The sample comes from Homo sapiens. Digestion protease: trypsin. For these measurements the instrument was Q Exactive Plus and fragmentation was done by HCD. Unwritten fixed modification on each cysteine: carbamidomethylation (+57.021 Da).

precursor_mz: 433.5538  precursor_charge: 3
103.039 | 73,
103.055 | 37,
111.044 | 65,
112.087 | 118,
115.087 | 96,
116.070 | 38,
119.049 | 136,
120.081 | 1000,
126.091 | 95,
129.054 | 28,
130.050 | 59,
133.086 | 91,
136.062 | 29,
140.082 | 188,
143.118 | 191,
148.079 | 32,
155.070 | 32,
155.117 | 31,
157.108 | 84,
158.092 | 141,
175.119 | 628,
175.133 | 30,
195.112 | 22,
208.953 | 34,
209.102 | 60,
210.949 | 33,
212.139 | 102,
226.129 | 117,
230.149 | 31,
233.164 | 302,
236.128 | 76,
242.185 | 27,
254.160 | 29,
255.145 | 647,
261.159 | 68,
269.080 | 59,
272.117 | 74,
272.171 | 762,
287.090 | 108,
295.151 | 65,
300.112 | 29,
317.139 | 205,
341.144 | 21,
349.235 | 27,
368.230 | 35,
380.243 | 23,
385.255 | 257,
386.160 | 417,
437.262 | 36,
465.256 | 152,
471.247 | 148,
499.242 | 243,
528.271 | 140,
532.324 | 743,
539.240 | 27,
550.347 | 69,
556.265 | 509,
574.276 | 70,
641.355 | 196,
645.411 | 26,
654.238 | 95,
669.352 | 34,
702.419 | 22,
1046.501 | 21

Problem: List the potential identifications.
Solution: RCS[Phospho]LGIFLPR (secure)

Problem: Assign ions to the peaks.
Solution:
* 112.087 = immonium R-NH3
* 120.081 = immonium F
* 157.108 = y1-H2O
* 158.092 = y1-NH3
* 175.119 = y1
* 233.164 = internal IF-CO
* 254.160 = y2-H2O
* 255.145 = y2-NH3
* 261.159 = internal IF
* 272.171 = y2
* 300.112 = b2-NH3
* 317.139 = b2
* 368.230 = y3-NH3
* 385.255 = y3
* 386.160 = b3-H3PO4
* 465.256 = b8-H3PO4 2+
* 499.242 = b4-H3PO4
* 532.324 = y4
* 556.265 = b5-H3PO4
* 645.411 = y5
* 654.238 = b5
* 669.352 = b6-H3PO4

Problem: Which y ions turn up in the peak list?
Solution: y1, y2, y3, y4 and y5.

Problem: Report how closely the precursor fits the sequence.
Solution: m/z (calc) = 433.5528; error = +2.3 ppm.

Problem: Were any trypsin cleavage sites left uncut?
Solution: 1 missed, following R1.

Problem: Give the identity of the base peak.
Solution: What appears at m/z 120.081 is immonium F, namely the immonium ion of phenylalanine.